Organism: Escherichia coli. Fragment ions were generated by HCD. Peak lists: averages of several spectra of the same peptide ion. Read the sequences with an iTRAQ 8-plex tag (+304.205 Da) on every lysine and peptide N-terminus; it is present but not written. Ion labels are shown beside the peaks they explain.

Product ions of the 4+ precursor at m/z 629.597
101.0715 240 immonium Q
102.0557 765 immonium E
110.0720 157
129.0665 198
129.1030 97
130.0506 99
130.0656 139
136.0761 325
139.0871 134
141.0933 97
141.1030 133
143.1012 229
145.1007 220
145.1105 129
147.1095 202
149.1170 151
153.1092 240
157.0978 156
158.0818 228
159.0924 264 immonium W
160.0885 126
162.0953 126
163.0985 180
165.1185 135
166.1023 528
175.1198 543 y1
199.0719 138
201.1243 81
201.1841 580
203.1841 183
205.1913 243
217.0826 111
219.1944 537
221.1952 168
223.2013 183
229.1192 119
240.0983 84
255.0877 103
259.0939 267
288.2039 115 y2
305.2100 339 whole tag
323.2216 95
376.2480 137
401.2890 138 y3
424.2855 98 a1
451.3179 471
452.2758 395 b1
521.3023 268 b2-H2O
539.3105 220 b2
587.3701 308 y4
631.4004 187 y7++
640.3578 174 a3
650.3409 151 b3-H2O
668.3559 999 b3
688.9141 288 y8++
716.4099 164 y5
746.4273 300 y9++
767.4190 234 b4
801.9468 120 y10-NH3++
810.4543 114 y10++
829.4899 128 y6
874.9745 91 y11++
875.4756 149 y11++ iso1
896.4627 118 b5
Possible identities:
1. FSEVEQN(+0.98)DKLEWLIR | 99%
Formula: C100[13C]14H179N27[15N]2O34 | Calculated mass: 2514.3580 Da | Matched intensity: 48% | Bonds covered: 14 of 14 | Source protein: Formate dehydrogenase-O iron-sulfur subunit (fdoH, P0AAJ5) | Organism: Escherichia coli | Order not shown by the fragments: none